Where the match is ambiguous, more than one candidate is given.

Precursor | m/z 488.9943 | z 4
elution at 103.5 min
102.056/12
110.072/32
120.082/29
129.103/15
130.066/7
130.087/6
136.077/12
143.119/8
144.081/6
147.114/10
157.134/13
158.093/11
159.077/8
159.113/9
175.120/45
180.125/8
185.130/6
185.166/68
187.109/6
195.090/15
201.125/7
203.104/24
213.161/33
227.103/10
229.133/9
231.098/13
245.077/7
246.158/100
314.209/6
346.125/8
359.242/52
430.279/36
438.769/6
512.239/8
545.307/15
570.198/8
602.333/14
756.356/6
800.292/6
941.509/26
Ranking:
1) VLTEDEMGHPEIGDAIAR	0.99
Theoretical neutral mass: 1951.9309 Da; Precursor mass error: +8.8 ppm; Explained intensity: 79%; Backbone bonds with an ion: 9 of 17; From protein: Farnesyl pyrophosphate synthase (FDPS, P14324); Observed mass: 1951.948 Da; Order not shown by the fragments: V1-L2, E4-H9, P10-I12
Fragment assignments:
102.056/12 <Imm-E>
110.072/32 <Imm-H>
120.082/29 <?>
129.103/15 <?>
130.066/7 <?>
130.087/6 <?>
136.077/12 <?>
143.119/8 <?>
144.081/6 <?>
147.114/10 <?>
157.134/13 <int. AI-28>
158.093/11 <y1-17>
159.077/8 <?>
159.113/9 <?>
175.120/45 <y1>
180.125/8 <y3^2>
185.130/6 <int. AI>
185.166/68 <a2>
187.109/6 <?>
195.090/15 <int. GH>
201.125/7 <?>
203.104/24 <int. TE-28>
213.161/33 <b2>
227.103/10 <int. PE>
229.133/9 <y2-17>
231.098/13 <int. TE>
245.077/7 <int. ED>
246.158/100 <y2>
314.209/6 <b3>
346.125/8 <int. TED>
359.242/52 <y3>
430.279/36 <y4>
438.769/6 <?>
512.239/8 <int. PEIGD>
545.307/15 <y5>
570.198/8 <?>
602.333/14 <y6>
756.356/6 <?>
800.292/6 <?>
941.509/26 <y9>

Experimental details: Organism: Homo sapiens. Recorded for this sample: method: Q Exactive, LC-MS/MS. The sample was digested using trypsin. Fragmentation | HCD.